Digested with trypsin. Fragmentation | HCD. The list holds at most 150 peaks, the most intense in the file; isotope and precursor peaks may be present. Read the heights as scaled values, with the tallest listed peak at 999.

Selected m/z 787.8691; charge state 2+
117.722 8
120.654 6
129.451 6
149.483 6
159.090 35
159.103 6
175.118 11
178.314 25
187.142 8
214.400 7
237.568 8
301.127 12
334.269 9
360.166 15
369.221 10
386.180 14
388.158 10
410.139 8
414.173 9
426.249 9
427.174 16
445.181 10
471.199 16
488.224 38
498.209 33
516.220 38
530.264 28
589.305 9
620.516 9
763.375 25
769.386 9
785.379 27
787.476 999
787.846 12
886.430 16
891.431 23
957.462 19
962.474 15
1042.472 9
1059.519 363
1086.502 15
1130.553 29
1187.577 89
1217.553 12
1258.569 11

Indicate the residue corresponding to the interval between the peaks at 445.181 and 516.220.
Taking the difference yields 71.039, in agreement with alanine (A), residue mass 71.037.

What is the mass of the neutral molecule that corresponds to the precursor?
The m/z less the proton mass (1.00728), all multiplied by 2, is 1573.724 Da.

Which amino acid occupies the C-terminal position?
Arginine (R).

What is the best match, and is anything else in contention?
#1 SGGWGAPAQSSYGPPR	confident, 99%

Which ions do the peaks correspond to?
175.118	y1
369.221	y3
426.249	y4
589.305	y5
763.375	y7
891.431	y8
962.474	y9
1059.519	y10
530.264	y10^2+
1130.553	y11
1187.577	y12
388.158	b4
445.181	b5
516.220	b6
427.174	b5-18
498.209	b6-18
360.166	a4
488.224	a6
301.127	internal GGW
159.090	immonium W

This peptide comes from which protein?
RNA helicase (FGENESH: predicted gene_2.381, A0A0K3CDW2, Rhodotorula toruloides), residues 617 to 632.